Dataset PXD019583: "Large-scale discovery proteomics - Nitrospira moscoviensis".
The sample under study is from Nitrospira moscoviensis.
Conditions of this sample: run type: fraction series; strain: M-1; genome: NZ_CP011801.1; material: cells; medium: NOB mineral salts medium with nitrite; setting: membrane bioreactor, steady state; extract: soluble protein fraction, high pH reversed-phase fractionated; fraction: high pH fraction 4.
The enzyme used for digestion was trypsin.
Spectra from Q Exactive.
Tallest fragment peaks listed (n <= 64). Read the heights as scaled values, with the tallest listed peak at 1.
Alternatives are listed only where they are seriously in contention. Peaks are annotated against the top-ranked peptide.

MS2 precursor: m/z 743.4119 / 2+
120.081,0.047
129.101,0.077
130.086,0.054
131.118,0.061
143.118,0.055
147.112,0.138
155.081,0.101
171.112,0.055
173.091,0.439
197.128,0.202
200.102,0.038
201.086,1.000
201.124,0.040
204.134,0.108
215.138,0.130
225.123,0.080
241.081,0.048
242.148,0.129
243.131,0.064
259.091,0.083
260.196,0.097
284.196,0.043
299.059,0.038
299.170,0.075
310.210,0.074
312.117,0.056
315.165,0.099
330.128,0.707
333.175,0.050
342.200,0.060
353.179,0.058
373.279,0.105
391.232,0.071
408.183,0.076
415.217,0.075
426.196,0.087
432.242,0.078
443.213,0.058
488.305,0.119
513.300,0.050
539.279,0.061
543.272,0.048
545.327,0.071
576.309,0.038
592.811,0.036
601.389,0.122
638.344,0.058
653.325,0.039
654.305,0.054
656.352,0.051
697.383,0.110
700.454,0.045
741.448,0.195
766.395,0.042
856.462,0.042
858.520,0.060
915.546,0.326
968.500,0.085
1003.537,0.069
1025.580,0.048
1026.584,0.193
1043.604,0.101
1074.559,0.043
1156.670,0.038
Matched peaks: y1-H2O 129.10 | y1-NH3 130.09 | y1 147.11 | a2 173.09 | b2 201.09 | internal TV 201.12 | internal EI-CO 215.14 | internal EI-H2O 225.12 | internal EE-H2O 241.08 | internal IQ 242.15 | internal EI 243.13 | internal EE 259.09 | y2 260.20 | internal IQG 299.17 | b3-H2O 312.12 | internal GGTV 315.17 | b3 330.13 | internal LDL 342.20 | y3 373.28 | a4 415.22 | b4 443.21 | y4 488.31 | y10-H2O++ 513.30 | y5 601.39 | y6 700.45 | y8 858.52 | y9 915.55 | y10-NH3 1026.58 | y10 1043.60
Suggested sequence: AEEIQGGTVLDLLK
Conf.: very strong, 99%
Also possible: n/a
PTMs: none; Monoisotopic mass: 1484.8086 Da; Protein's organism: Nitrospira moscoviensis; Neutral mass: 1484.809 Da; Residues whose order the peaks leave open: A1-E2, G7-T8
Likely co-fragmented peptide: LGIQAFDPVLVEGK, 2+, precursor 743.42. Ions: b2 171.11 | y2 204.13 | b3 284.20 | y3 333.18 | y4 432.24 | y5 545.33 | y7 741.45 | y9 1003.54